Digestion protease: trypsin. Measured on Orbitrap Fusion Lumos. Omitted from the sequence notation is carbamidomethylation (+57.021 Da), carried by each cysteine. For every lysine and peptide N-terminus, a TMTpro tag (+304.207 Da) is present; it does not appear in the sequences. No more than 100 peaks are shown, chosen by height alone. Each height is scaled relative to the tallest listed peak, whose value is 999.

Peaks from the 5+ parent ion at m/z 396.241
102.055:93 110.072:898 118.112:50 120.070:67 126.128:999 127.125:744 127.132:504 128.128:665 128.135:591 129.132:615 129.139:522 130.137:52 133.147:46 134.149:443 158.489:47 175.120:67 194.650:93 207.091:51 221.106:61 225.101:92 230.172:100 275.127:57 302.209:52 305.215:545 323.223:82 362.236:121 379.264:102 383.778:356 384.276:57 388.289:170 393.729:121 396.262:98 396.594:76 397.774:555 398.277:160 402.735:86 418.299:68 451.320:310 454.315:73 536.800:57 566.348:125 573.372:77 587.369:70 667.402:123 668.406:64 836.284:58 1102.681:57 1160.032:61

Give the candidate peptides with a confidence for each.
GKIEHHTDK
How sure: very high, 99%
Alternatives: none

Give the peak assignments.
102.06 -> Imm-E | 110.07 -> Imm-H | 126.13 -> reporter ion | 127.13 -> reporter ion | 127.13 -> reporter ion | 128.13 -> reporter ion | 128.14 -> reporter ion | 129.13 -> reporter ion | 129.14 -> reporter ion | 130.14 -> reporter ion | 133.15 -> reporter ion | 134.15 -> reporter ion | 275.13 -> int(HH) | 305.22 -> tag ion | 362.24 -> b1 | 393.73 -> y4-H2O++ | 402.74 -> y4++ | 451.32 -> y1 | 454.32 -> b3++ | 566.35 -> y2 | 587.37 -> b5++ | 667.40 -> y3 | 668.41 -> y3 isotope

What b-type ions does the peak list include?
b1, b3 and b5.